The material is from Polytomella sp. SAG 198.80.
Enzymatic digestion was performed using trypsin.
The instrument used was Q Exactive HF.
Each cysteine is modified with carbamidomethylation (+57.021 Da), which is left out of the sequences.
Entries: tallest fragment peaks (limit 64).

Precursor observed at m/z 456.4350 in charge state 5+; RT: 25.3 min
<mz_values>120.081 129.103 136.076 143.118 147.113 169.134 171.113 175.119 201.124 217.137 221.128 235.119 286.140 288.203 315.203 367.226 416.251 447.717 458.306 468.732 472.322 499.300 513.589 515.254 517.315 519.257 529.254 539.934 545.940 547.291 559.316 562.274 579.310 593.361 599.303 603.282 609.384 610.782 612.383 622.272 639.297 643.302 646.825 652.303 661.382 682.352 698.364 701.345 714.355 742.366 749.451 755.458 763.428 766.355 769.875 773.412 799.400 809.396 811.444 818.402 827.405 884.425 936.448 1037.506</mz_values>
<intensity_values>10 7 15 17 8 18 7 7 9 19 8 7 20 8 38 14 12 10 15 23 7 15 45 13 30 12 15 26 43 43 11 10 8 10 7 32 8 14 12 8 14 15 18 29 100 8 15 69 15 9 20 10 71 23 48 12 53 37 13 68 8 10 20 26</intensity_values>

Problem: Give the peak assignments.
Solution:
ion	m/z
y13(2+)	701.345
y15(2+)	818.402
y7	799.400
y14(2+)	769.875
y14(3+)	513.589
y15(3+)	545.940
y3	315.203
y15-H2O(2+)	809.396
y9	1037.506
y8(2+)	468.732
internal GLD	286.140
a2	217.137
internal GL-CO	143.118
immonium Y	136.076
y9(2+)	519.257
y4	416.251
y2-NH3	201.124
y1	147.113
y5	579.310
internal PHGGHL	599.303
internal PH	235.119
y1-H2O	129.103
internal GL	171.113

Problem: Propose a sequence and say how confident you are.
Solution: IMGLDLPHGGHLTHGYYTPAK, high

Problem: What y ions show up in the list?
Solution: y1, y3, y4, y5, y7, y8, y9, y13, y14 and y15.

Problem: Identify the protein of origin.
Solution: Serine hydroxymethyltransferase (PPAR00522_LOCUS6047, A0A7S0YGU1, Polytomella parva), residues 130 to 150 (shared; other genes: 1).

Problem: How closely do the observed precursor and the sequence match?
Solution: We calculate m/z 456.4346, so the error is +0.9 ppm.

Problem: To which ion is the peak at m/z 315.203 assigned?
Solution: mz=315.203; ion=y3; description=the last 3 residues (PAK), charge 1+